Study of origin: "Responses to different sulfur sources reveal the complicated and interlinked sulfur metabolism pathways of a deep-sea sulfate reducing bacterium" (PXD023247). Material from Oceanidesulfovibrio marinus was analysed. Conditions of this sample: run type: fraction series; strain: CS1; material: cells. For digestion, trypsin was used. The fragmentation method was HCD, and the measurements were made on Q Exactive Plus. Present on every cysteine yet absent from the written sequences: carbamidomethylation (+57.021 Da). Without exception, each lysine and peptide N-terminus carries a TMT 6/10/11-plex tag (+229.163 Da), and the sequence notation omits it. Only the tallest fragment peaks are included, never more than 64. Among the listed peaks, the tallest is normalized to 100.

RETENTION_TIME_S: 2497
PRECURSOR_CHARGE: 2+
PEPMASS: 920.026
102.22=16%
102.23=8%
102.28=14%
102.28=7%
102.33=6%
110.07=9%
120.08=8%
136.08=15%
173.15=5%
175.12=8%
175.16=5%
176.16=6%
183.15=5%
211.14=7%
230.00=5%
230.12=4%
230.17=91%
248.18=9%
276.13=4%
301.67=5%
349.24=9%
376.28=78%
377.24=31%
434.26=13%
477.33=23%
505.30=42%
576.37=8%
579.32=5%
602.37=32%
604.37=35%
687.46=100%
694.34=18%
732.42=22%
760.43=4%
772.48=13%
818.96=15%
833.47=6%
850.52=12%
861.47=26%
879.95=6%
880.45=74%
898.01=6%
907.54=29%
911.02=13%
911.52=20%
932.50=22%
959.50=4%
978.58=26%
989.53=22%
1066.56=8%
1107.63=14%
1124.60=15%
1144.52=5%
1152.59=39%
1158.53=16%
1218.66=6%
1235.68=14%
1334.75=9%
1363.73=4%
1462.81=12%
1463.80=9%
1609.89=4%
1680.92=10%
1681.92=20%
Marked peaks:
- y1, 376.28
- y2, 477.33
- y4, 687.46
- y5, 850.52
- y6, 907.54
- y7, 978.58
- y8, 1107.63
- y9, 1235.68
- y10, 1334.75
- y12, 1462.81
- b1, 377.24
- b2, 434.26
- b3, 505.30
- b4, 604.37
- b5, 732.42
- b6, 861.47
- b7, 932.50
- b8, 989.53
- b9, 1152.59
- y9-NH3, 1218.66
- a1, 349.24
- a4, 576.37
- a6, 833.47
- a9, 1124.60
- prec-H2O++, 911.02
- internal PL-CO, 183.15
- internal PL, 211.14
- immonium F, 120.08
- immonium Y, 136.08
- tag ion, 230.17
- prec-H2O++ iso1, 911.52
Proposed sequence: FGAVQEAGYPLTK (prob. 99%)
Mods: only the fixed ones | Elemental formula: C80[13C]8H137N17[15N]2O23 | Backbone bonds with an ion: 11 of 12 | Taxon: Oceanidesulfovibrio marinus | Termini: one end was not made by the enzyme | Order taken from the database: P10-L11